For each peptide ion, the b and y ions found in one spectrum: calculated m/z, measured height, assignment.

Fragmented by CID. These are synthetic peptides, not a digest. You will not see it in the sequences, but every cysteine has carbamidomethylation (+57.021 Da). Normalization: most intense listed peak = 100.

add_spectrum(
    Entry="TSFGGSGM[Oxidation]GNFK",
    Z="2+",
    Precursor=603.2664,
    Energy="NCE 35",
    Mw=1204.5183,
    data=[(189.087,2,"b2"),(294.181,4,"y2"),(393.177,4,"b4"),(407.182,2,"y8++"),(408.224,1,"y3"),(465.246,6,"y4"),(509.227,100,"y10++"),(537.230,7,"b6"),(552.743,5,"y11++"),(594.252,36,"b7"),(612.281,2,"y5"),(669.302,12,"y6"),(756.334,9,"y7"),(813.356,15,"y8"),(870.377,32,"y9"),(912.352,3,"b10"),(1017.446,13,"y10"),(1059.420,3,"b11")]
)

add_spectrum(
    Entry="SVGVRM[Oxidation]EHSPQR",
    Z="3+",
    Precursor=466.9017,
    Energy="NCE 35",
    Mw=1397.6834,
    data=[(175.119,4,"y1"),(187.108,10,"b2"),(200.619,3,"y3++"),(244.129,3,"b3"),(343.198,3,"b4"),(400.230,23,"y3"),(450.703,10,"y7++"),(456.721,22,"b8++"),(487.262,23,"y4"),(499.299,1,"b5"),(500.237,21,"b9++"),(528.754,5,"y8++"),(578.288,4,"y9++"),(606.799,100,"y10++"),(612.793,6,"b11++"),(624.321,4,"y5"),(775.377,3,"b7")]
)

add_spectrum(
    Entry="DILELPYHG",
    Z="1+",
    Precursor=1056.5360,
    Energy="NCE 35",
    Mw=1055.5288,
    data=[(342.202,2,"b3"),(376.162,4,"y3"),(471.245,9,"b4"),(473.214,100,"y4"),(584.329,9,"b5"),(586.298,36,"y5"),(681.382,4,"b6"),(715.341,10,"y6"),(828.425,12,"y7"),(844.445,8,"b7"),(941.509,24,"y8"),(981.504,93,"b8")]
)

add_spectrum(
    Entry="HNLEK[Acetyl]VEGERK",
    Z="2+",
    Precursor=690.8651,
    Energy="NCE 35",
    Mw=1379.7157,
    data=[(252.109,32,"b2"),(303.214,24,"y2"),(309.664,2,"y5++"),(359.198,3,"y6++"),(365.193,7,"b3"),(382.208,1,"b6++"),(432.257,3,"y3"),(444.251,3,"y7++"),(475.241,1,"b8++"),(489.278,49,"y4"),(494.236,18,"b4"),(508.772,6,"y8++"),(539.762,3,"b9++"),(565.314,4,"y9++"),(617.812,47,"b10++"),(618.321,100,"y5"),(622.336,93,"y10++"),(664.341,38,"b5"),(717.389,31,"y6"),(763.410,26,"b6"),(887.495,44,"y7"),(892.452,48,"b7"),(949.474,3,"b8"),(1016.537,52,"y8"),(1078.516,26,"b9"),(1129.621,93,"y9"),(1234.617,5,"b10"),(1243.664,36,"y10")]
)

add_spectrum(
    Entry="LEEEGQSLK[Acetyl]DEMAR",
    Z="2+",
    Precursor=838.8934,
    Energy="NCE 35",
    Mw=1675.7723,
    data=[(243.134,3,"b2"),(246.156,5,"y2"),(372.177,12,"b3"),(377.197,16,"y3"),(452.731,2,"y7++"),(496.247,3,"y8++"),(501.219,11,"b4"),(506.239,26,"y4"),(528.764,1,"b9++"),(558.241,6,"b5"),(560.277,4,"y9++"),(586.278,2,"b10++"),(588.788,8,"y10++"),(621.266,82,"y5"),(650.799,5,"b11++"),(653.309,7,"y11++"),(686.299,23,"b6"),(716.319,5,"b12++"),(717.830,48,"y12++"),(751.838,5,"b13++"),(773.331,14,"b7"),(782.351,6,"y13++"),(791.372,96,"y6"),(886.415,12,"b8"),(904.456,44,"y7"),(991.488,100,"y8"),(1056.521,34,"b9"),(1119.546,20,"y9"),(1171.548,18,"b10"),(1176.568,55,"y10"),(1300.590,11,"b11"),(1305.610,26,"y11"),(1431.631,14,"b12"),(1434.653,9,"y12"),(1502.668,12,"b13")]
)

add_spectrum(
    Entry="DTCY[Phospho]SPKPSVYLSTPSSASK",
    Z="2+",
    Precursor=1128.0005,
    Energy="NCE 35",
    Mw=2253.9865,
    data=[(377.113,2,"b3"),(392.214,3,"y4"),(479.246,1,"y5"),(576.299,36,"y6"),(620.142,2,"b4"),(677.346,10,"y7"),(689.773,3,"b11++"),(707.174,6,"b5"),(726.391,3,"y14++"),(746.315,3,"b12++"),(764.378,16,"y8"),(774.917,2,"y15++"),(804.227,2,"b6"),(818.433,6,"y16++"),(840.355,1,"b14++"),(877.463,18,"y9"),(888.881,1,"b15++"),(932.322,7,"b7"),(939.948,5,"y17++"),(975.913,1,"b17++"),(1011.432,2,"b18++"),(1019.963,9,"y18++"),(1029.375,2,"b8"),(1040.526,28,"y10"),(1054.948,3,"b19++"),(1070.487,100,"y19++"),(1139.594,1,"y11"),(1215.475,8,"b10"),(1226.626,2,"y12"),(1323.679,93,"y13"),(1378.538,9,"b11"),(1451.774,2,"y14"),(1491.623,15,"b12"),(1548.827,20,"y15"),(1578.655,4,"b13"),(1635.859,13,"y16"),(1679.702,8,"b14")]
)

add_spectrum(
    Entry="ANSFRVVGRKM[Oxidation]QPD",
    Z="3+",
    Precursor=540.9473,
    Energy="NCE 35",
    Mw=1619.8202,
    data=[(186.087,3,"b2"),(231.098,31,"y2"),(473.742,7,"y8++"),(494.278,7,"b9++"),(506.192,3,"y4"),(523.277,10,"y9++"),(558.325,14,"b10++"),(601.327,3,"y10++"),(631.843,14,"b11++"),(634.286,3,"y5"),(675.357,10,"b6"),(695.872,100,"b12++"),(718.377,38,"y12++"),(775.399,10,"y13++")]
)

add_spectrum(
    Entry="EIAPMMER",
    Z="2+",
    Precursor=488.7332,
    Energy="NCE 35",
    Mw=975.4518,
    data=[(175.119,2,"y1"),(243.134,4,"b2"),(304.162,14,"y2"),(314.171,3,"b3"),(332.151,100,"y5++"),(367.670,24,"y6++"),(435.202,12,"y3"),(566.242,5,"y4"),(663.295,45,"y5"),(734.332,14,"y6")]
)

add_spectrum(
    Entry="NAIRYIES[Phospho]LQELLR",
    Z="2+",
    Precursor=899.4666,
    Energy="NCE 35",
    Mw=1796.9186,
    data=[(299.171,1,"b3"),(401.287,7,"y3"),(455.272,4,"b4"),(469.739,1,"y7++"),(530.330,8,"y4"),(534.260,1,"y8++"),(570.776,2,"b9++"),(590.802,1,"y9++"),(618.336,3,"b5"),(634.805,2,"b10++"),(658.388,8,"y5"),(672.334,2,"y10++"),(699.327,2,"b11++"),(731.420,8,"b6"),(750.385,3,"y11++"),(755.869,4,"b12++"),(771.472,18,"y6"),(806.927,8,"y12++"),(812.411,3,"b13++"),(842.445,100,"y13++"),(860.462,22,"b7"),(938.471,9,"y7"),(1067.513,2,"y8"),(1140.545,1,"b9"),(1180.597,3,"y9"),(1268.604,4,"b10"),(1343.661,5,"y10"),(1397.646,4,"b11"),(1510.730,2,"b12"),(1623.814,6,"b13")]
)